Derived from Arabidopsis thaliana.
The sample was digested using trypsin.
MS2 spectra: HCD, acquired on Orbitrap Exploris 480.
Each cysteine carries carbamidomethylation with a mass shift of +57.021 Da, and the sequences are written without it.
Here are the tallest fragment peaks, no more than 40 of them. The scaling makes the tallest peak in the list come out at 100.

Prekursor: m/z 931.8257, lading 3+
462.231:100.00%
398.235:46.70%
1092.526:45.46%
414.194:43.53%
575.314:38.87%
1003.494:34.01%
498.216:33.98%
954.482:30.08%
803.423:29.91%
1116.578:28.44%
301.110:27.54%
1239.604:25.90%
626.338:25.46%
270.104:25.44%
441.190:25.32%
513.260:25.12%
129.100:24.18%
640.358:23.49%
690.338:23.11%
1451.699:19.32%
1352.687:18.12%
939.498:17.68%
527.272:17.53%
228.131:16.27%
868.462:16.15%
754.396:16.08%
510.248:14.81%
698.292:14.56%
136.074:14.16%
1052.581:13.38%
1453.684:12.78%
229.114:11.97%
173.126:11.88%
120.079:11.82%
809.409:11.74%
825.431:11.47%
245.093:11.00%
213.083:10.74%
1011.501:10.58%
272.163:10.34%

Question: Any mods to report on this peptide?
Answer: Yes. Modification list: oxidation on M24.

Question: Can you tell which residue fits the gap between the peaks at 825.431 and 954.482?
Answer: The peaks are 129.051 apart, matching glutamate (E) with residue mass 129.043.

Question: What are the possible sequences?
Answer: QVIDALNAEGPDIDIILAEIDLPM[+15.9949]AK
Posterior probability: 99%

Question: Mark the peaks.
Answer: 462.231 is y4; 575.314 is y5; 690.338 is y6; 803.423 is y7; 1003.494 is y9; 1116.578 is y10; 228.131 is b2; 527.272 is b5; 640.358 is b6; 754.396 is b7; 825.431 is b8; 954.482 is b9; 1011.501 is b10; 1451.699 is b14; 129.100 is y1-H2O; 398.235 is y4-CH4SO; 626.338 is y6-CH4SO; 868.462 is y8-CH4SO; 939.498 is y9-CH4SO; 1052.581 is y10-CH4SO; 510.248 is b5-NH3; 213.083 is internal-PD; 229.114 is internal-ID; 245.093 is internal-PM[+15.9949]; 270.104 is internal-GPD; 414.194 is internal-DALN; 441.190 is internal-PDID